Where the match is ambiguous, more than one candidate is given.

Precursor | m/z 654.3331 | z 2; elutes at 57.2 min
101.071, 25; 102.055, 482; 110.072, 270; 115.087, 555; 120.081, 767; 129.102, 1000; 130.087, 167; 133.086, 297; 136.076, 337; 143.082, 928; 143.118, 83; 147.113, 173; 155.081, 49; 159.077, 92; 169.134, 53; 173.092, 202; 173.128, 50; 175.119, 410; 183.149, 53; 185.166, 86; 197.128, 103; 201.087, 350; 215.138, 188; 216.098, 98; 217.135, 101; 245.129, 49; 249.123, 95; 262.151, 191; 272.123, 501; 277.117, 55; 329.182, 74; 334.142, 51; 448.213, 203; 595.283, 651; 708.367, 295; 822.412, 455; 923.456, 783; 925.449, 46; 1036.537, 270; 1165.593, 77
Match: AAELTNLFE(+57.02)SR
Estimated confidence: fairly high, 90%
Not ruled out: none close
Mods: carbamidomethylation on E9 | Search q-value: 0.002 | Neutral mass: 1306.652 Da | Order not fixed by the main ion series: none
Marked peaks: 102.06 (imm. E) | 115.09 (a2) | 120.08 (imm. F) | 143.08 (b2) | 173.09 (int(AE-CO)) | 175.12 (y1) | 197.13 (int(LT-H2O)) | 201.09 (int(AE)) | 215.14 (int(LT)) | 216.10 (int(TN)) | 262.15 (y2) | 272.12 (b3) | 329.18 (int(LTN)) | 334.14 (int(FE(+57.02))) | 448.21 (y3) | 595.28 (y4) | 708.37 (y5) | 822.41 (y6) | 923.46 (y7) | 1036.54 (y8) | 1165.59 (y9)

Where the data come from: The sample material stems from Arabidopsis thaliana. Digestion of the proteins employed trypsin. Tandem mass spectra were obtained on Q Exactive.